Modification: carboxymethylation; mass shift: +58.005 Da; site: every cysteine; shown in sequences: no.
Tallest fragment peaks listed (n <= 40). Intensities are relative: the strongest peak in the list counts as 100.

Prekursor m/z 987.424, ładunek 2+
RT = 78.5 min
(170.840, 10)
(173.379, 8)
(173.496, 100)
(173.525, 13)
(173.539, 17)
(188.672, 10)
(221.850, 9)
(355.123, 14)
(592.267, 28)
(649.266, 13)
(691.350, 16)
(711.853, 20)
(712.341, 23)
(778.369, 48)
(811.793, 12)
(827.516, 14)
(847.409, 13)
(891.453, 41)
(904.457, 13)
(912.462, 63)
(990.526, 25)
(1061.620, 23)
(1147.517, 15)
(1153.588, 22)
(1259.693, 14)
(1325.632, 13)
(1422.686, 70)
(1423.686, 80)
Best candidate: DSSTCPGDYVLSVSENSR - fairly confident, 90%
Molecular formula: C79H124N22O35S | Matched intensity: 46% | Bond coverage: 7 of 17 | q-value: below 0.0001 | From protein: Crk-like protein (CRKL, A0A8D0TEI8) | Residues the ladder does not order: D1-C5, G7-D8, S12-V13, S14-R18
Explained peaks: y5 at 592.267, y7 at 778.369, y8 at 891.453, y9 at 990.526, y10 at 1153.588, y12 at 1325.632, y13 at 1422.686, y13²⁺ at 711.853, y13 M+1 at 1423.686

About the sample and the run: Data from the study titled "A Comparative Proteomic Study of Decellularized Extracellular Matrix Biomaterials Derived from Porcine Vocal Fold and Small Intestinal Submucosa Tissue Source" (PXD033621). The sample comes from Sus scrofa. The sample: material: vocal fold; treatment: decellularized. Digested with trypsin. Data acquired on Orbitrap Fusion.